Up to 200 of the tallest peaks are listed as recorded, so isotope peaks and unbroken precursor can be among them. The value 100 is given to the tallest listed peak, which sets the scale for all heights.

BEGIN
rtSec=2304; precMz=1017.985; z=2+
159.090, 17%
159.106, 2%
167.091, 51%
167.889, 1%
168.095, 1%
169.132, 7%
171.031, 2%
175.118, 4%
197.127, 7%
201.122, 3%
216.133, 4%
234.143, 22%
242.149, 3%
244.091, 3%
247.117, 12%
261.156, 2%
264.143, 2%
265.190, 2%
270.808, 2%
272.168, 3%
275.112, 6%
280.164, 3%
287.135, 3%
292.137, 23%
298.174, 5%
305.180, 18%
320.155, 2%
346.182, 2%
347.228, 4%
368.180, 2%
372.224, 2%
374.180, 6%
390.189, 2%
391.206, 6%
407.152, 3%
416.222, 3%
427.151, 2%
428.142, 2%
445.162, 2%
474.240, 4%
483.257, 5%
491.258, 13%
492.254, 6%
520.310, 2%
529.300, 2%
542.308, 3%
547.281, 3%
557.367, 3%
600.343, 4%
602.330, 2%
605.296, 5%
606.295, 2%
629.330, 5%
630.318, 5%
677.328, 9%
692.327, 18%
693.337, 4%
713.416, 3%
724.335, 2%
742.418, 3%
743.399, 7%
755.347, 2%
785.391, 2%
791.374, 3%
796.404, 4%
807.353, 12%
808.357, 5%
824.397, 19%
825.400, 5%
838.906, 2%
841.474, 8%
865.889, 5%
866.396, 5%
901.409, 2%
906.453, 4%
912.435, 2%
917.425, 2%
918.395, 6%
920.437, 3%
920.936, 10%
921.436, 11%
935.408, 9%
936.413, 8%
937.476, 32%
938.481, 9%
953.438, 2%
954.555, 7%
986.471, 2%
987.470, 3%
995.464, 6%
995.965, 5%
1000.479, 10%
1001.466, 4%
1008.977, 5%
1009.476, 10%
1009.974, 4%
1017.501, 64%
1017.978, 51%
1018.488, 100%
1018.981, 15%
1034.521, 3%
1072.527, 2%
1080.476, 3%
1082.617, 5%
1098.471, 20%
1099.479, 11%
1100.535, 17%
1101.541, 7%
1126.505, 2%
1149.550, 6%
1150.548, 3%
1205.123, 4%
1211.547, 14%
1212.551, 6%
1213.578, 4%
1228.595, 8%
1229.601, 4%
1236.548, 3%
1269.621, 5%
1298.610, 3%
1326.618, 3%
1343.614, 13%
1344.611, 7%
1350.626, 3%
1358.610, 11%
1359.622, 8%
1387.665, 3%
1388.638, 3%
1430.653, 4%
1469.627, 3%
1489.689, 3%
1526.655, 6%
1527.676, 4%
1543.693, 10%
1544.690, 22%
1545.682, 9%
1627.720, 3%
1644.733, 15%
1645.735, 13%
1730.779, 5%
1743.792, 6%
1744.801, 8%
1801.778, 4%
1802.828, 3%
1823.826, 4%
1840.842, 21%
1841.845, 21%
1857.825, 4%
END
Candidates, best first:
#1 H[Carbamidomethyl]PVTGQFLYQDSNWASK (85%)
Modified residues: carbamidomethylation on H1
Molecular formula: C92H131N25O28
Monoisotopic mass: 2033.9595 Da
Share of listed intensity explained: 72%
Backbone bonds with an ion: 14 of 16
Stretches of unproven order: G5-Q6, S16-K17
Interpreted peaks:
234.143,y2
305.180,y3
491.258,y4
605.296,y5
692.327,y6
807.353,y7
935.408,y8
1098.471,y9
1211.547,y10
1358.610,y11
1543.693,y13
1644.733,y14
1743.792,y15
1840.842,y16
920.936,y16 2+
292.137,b2
391.206,b3
492.254,b4
677.328,b6
824.397,b7
937.476,b8
1100.535,b9
1228.595,b10
1343.614,b11
1430.653,b12
1544.690,b13
1730.779,b14
865.889,b14 2+
901.409,b15 2+
216.133,y2-H2O
918.395,y8-NH3
1080.476,y9-H2O
1627.720,y14-NH3
1823.826,y16-NH3
912.435,y16-NH3 2+
474.240,b4-H2O
920.437,b8-NH3
167.091,a1
264.143,a2
796.404,a7
1008.977,prec-H2O 2+
1009.476,prec-NH3 2+
1017.978,prec 2+
169.132,internal-PV-CO
197.127,internal-PV
201.122,internal-VT
244.091,internal-QD
261.156,internal-FL
280.164,internal-PVT-H2O
298.174,internal-PVT
407.152,internal-YQD
445.162,internal-QDSN
630.318,internal-PVTGQF
159.090,immonium W
168.095,a1 isotope
606.295,y5 isotope
808.357,y7 isotope
825.400,b7 isotope
866.396,b14 2+ isotope
921.436,y16 2+ isotope
936.413,y8 isotope
938.481,b8 isotope
1009.974,prec-NH3 2+ isotope
1018.488,prec 2+ isotope
1018.981,prec 2+ 2nd isotope
1099.479,y9 isotope
1101.541,b9 isotope
1212.551,y10 isotope
1229.601,b10 isotope
1344.611,b11 isotope
1359.622,y11 isotope
1545.682,b13 isotope
1645.735,y14 isotope
1744.801,y15 isotope
1841.845,y16 isotope

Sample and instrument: organism=Homo sapiens. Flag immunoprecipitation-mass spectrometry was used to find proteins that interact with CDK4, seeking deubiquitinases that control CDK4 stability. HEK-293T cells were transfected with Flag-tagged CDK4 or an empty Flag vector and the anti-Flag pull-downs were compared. Conditions of this sample: strain: HEK-293T; material: cells; genotype: Flag empty vector; treatment: anti-Flag immunoprecipitation; time: 48 h after transfection; extract: Flag M2-agarose pull-down, SDS-PAGE. The protease used was trypsin. MS2 spectra: HCD, acquired on Orbitrap Fusion Lumos.